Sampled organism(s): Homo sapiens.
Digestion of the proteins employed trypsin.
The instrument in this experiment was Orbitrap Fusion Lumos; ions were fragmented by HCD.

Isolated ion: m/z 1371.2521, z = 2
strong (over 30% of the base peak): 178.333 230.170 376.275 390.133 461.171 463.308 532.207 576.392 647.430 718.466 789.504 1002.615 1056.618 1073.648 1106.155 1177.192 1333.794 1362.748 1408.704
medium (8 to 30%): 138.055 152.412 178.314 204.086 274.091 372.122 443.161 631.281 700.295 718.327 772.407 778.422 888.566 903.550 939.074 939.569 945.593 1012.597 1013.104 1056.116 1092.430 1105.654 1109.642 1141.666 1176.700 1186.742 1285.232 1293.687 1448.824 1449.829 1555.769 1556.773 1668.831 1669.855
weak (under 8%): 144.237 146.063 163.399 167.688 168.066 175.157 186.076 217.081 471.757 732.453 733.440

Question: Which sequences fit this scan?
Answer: [+42.0106]-MTDAAVSFAK[+229.1629]DFLAGGVAAAISK[+229.1629] (near certain)

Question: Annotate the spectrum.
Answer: 376.28: y1 | 463.31: y2 | 576.39: y3 | 647.43: y4 | 718.47: y5 | 789.50: y6 | 888.57: y7 | 945.59: y8 | 1002.62: y9 | 1073.65: y10 | 1186.74: y11 | 1333.79: y12 | 1448.82: y13 | 903.55: y14++ | 939.07: y15++ | 1012.60: y16++ | 1056.12: y17++ | 1105.65: y18++ | 1176.70: y20++ | 390.13: b3 | 461.17: b4 | 532.21: b5 | 631.28: b6 | 1408.70: b11 | 1555.77: b12 | 1056.62: y10-NH3 | 372.12: b3-H2O | 443.16: b4-H2O | 700.30: b7-H2O | 146.06: a1 | 1362.75: precursor-NH3++ | 217.08: internal-TD | 733.44: internal-K[+229.1629]DFL | 230.17: whole tag | 1013.10: y16++ 13C | 1106.16: y18++ 13C | 1449.83: y13 13C | 1556.77: b12 13C

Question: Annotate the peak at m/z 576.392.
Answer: Peak m/z 576.392 -> y3: the last 3 residues (ISK), charge 1+.

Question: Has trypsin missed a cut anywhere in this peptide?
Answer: 1, after K10.